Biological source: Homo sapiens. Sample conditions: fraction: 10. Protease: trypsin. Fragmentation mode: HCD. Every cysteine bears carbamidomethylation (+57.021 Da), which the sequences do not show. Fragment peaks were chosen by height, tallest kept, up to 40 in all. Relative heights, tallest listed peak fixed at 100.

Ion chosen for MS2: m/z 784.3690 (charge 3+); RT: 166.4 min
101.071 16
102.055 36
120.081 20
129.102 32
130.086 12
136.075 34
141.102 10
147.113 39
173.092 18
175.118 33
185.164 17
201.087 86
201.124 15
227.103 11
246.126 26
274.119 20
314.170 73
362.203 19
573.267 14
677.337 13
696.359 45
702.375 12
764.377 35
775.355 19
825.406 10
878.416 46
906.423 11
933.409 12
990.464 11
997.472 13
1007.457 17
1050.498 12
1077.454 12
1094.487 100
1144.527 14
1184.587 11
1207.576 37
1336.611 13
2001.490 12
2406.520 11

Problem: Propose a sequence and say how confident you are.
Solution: AELVCLNNTEISENSSDLSQK
Confidence in the match: fairly high

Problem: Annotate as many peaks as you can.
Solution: y1 (147.113); y3 (362.203); y6 (677.337); y7 (764.377); y8 (878.416); y9 (1007.457); y10 (1094.487); y11 (1207.576); y12 (1336.611); b2 (201.087); b3 (314.170); b5 (573.267); b10 (1144.527); y1-H2O (129.102); y1-NH3 (130.086); y10-NH3 (1077.454); b9-H2O (997.472); a2 (173.092); int. IS (201.124); int. CL-CO (246.126); int. CL (274.119); Imm-Q (101.071); Imm-E (102.055)

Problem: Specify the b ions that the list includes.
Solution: b2, b3, b5 and b10.